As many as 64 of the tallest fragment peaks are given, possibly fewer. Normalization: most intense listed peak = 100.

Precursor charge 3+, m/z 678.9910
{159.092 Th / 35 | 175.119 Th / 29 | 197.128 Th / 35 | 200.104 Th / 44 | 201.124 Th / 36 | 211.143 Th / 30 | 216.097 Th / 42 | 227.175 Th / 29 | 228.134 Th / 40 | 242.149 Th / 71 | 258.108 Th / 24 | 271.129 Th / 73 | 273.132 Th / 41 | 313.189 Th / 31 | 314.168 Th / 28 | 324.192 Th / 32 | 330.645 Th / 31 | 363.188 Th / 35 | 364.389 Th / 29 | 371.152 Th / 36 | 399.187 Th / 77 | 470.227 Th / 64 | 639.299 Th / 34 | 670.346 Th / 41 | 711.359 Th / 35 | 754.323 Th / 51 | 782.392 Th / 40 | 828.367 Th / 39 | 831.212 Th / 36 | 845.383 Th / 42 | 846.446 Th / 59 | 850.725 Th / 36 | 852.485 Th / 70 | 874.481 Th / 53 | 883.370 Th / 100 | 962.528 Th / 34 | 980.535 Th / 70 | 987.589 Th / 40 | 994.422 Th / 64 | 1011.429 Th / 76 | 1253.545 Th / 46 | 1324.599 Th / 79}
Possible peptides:
1) (fo)-ELQAQIAELQEDFESEK (90%)
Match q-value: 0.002 | Taxon: Homo sapiens | Measured neutral mass: 2033.951 Da
Assigned peaks: 271.129: b2, 313.189: int. LQA, 363.188: y3, 399.187: b3, 470.227: b4, 639.299: y5, 711.359: b6, 754.323: y6, 782.392: b7, 883.370: y7, 1011.429: y8, 1253.545: y10, 1324.599: y11

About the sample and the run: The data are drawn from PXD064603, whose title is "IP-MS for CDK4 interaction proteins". The sample was obtained from Homo sapiens. Conditions of this sample: strain: HEK-293T; material: cells; genotype: Flag-CDK4 overexpression; treatment: anti-Flag immunoprecipitation; time: 48 h after transfection; extract: Flag M2-agarose pull-down, SDS-PAGE. Cleaved with trypsin. Spectra were recorded on Orbitrap Fusion Lumos using HCD fragmentation.